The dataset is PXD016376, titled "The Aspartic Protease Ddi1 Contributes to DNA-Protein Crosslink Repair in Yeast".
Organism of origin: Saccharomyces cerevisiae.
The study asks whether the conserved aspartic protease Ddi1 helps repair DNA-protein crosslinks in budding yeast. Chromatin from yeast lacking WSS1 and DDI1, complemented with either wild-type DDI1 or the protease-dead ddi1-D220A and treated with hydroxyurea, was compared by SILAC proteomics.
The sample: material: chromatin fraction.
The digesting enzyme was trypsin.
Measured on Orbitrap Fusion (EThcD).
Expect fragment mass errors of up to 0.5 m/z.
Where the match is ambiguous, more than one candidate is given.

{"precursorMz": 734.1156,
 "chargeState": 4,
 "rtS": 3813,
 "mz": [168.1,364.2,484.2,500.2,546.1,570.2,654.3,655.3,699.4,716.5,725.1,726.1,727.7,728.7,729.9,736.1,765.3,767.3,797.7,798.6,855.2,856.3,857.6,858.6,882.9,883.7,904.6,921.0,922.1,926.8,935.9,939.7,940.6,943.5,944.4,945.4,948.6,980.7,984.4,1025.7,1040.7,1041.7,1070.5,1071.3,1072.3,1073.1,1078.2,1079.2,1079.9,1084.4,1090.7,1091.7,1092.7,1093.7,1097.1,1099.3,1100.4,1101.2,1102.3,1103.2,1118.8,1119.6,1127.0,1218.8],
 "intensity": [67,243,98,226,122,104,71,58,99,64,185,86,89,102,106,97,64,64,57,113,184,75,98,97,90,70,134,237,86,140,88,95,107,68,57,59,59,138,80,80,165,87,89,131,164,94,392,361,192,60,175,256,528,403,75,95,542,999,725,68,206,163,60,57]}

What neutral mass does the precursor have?
Neutral mass: 2932.433 Da; formula: (m/z − 1.00728) × 4.

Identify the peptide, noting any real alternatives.
THLMSPAMAAAAGIAGHFVDIREFEYK, high

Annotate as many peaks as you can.
984.4 (y7+); 699.4 (z5+); 882.9 (z15++); 1090.7 (z20++); 940.6 (b9+); 500.2 (c4+); 1040.7 (c21++); 1118.8 (c22++); 570.2 (z4+ or b5+); 926.8 (y16++ or c19++)